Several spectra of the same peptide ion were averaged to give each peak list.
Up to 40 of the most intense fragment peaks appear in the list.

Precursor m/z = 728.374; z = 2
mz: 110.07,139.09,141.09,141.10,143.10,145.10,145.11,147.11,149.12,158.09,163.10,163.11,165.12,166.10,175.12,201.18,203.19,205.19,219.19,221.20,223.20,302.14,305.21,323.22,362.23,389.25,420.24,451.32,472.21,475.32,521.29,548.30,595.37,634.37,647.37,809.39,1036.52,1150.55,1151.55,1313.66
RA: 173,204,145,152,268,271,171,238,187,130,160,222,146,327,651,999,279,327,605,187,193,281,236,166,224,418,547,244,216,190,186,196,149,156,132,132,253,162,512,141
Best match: (itraq8)-DQVMSSDTLR (confident, 99%)
Calculated mass: 1454.7342 Da | Stretches of unproven order: M4-D7, T8-L9
Peak identities: 175.12 -> y1+; 420.24 -> b1+; 389.25 -> y3+; 1036.52 -> y9+; 305.21 -> tag ion; 548.30 -> b2+; 1150.55 -> b8-H2O+; 809.39 -> y7+; 647.37 -> b3+; 158.09 -> y1-NH3+

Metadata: Organism(s): Escherichia coli. Method used for fragmentation: HCD.